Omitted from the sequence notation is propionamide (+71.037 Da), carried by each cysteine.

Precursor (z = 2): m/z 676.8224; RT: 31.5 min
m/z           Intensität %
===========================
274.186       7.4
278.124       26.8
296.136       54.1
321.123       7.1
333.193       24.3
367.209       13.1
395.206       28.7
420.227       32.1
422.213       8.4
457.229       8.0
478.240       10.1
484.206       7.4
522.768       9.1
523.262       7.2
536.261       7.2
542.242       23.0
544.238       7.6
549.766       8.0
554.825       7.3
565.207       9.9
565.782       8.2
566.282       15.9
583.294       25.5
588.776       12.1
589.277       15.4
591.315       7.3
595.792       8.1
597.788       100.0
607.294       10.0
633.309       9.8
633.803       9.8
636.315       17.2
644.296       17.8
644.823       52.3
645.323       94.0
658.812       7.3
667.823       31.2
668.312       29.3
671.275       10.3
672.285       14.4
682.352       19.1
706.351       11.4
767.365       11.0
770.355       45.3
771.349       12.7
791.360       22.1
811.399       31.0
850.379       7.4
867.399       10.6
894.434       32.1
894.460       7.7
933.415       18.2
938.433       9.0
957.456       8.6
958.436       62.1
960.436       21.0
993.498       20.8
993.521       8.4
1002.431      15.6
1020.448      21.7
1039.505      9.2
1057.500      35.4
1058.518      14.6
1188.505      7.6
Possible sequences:
1) SAHVM[Oxidation]EVYSWK - 0.99
Formula: C61H89N15O18S
Theoretical neutral mass: 1351.6231 Da
Mass error: +5.3 ppm
Bond coverage: 9 of 10
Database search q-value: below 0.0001
Observed mass: 1351.630 Da
Specificity: one end was not made by the enzyme
Ion assignments: 278.12 -> b3-H2O+, 296.14 -> b3+, 333.19 -> y2+, 367.21 -> a4+, 395.21 -> b4+, 420.23 -> y3+, 478.24 -> b5-CH4SO+, 542.24 -> b5+, 583.29 -> y4+, 588.78 -> y9-H2O++, 589.28 -> y9-NH3++, 597.79 -> y9++, 633.31 -> y10++, 644.82 -> prec-CH4SO++, 667.82 -> prec-H2O++, 668.31 -> prec-NH3++, 671.28 -> b6+, 682.35 -> y5+, 706.35 -> b7-CH4SO+, 770.36 -> b7+, 811.40 -> y6+, 894.43 -> y7-CH4SO+, 933.42 -> b8+, 958.44 -> y7+, 1002.43 -> b9-H2O+, 1020.45 -> b9+, 1039.51 -> y8-H2O+, 1057.50 -> y8+, 1188.51 -> b10-H2O+

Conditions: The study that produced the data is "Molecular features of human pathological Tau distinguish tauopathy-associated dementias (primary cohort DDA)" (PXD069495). Sample organism: Homo sapiens. Conditions of this sample: material: cerebral cortex; clinical group: chronic traumatic encephalopathy; extract: sarkosyl-insoluble fraction. The proteins had been digested by trypsin. Instrument | timsTOF Pro.